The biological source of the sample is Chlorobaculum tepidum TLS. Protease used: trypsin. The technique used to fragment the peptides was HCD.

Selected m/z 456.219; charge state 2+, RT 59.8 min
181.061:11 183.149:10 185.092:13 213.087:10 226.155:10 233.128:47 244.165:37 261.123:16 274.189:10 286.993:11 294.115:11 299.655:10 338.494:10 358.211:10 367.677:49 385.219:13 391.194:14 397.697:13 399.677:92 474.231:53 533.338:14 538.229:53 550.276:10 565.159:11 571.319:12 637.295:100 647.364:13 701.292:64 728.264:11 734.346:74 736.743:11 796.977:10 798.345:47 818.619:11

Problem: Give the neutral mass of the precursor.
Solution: 910.423 Da. Working: subtract the proton mass 1.00728 from the m/z, then multiply by 2.

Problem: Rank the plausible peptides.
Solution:
#1 IPYM(ox)TDR (0.99)

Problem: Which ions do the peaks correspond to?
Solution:
a2	183.149
y6-CH4SO 2+	367.677
y3	391.194
y6 2+	399.677
y4-CH4SO	474.231
y4	538.229
y5-CH4SO	637.295
y5	701.292
y6-CH4SO	734.346
y6	798.345